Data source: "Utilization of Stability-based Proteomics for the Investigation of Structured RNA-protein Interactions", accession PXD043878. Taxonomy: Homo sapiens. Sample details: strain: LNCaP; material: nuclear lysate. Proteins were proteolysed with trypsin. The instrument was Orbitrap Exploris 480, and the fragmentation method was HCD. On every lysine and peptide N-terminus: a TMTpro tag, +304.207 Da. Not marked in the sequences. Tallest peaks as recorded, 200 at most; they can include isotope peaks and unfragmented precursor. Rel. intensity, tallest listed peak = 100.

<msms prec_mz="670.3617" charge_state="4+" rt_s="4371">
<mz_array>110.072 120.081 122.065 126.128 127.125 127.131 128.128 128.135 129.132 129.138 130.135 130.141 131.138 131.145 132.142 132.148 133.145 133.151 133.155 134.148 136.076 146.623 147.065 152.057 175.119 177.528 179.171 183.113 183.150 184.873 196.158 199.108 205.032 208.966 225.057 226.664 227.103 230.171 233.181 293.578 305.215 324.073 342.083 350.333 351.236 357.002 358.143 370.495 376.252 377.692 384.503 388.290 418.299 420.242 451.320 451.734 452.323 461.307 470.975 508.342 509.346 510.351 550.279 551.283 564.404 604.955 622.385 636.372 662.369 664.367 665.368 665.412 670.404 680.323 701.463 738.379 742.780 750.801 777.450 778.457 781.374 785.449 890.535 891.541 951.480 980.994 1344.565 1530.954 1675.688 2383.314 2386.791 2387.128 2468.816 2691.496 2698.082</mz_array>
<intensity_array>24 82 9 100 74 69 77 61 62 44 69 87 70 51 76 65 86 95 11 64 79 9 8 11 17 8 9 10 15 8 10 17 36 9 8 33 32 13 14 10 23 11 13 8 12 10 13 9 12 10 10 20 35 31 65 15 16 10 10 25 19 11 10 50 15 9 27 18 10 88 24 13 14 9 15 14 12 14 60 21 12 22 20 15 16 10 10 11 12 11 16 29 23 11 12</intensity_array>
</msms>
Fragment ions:
reporter 126.128
reporter 133.151
b3 664.367
reporter 130.141
reporter 133.145
immonium Y 136.076
reporter 128.128
reporter 132.142
reporter 127.125
reporter 131.138
reporter 130.135
reporter 127.131
y1 451.320
reporter 132.148
reporter 134.148
reporter 129.132
reporter 128.135
b4 777.450
reporter 131.145
b2 551.283
reporter 129.138
b1 420.242
y3 622.385
y2 508.342
b3 13C 665.368
cleaved tag 305.215
y4 785.449
b4 13C 778.457
b5 890.535
y2 13C 509.346
a3 636.372
y1 13C 452.323
b5 13C 891.541
int(PEM) 358.143
reporter 133.155
y2 13C2 510.351
Top hit: DMIILPEMVGSM(ox)VGVYNGK selected as M+1 - 50%; DMIILPEM(ox)VGSMVGVYNGK selected as M+1 - 50%
Too few site-determining ions to place the modification firmly.
From protein: Small ribosomal subunit protein uS19 (RPS15, P62841)
Location: 82-100
Species: Homo sapiens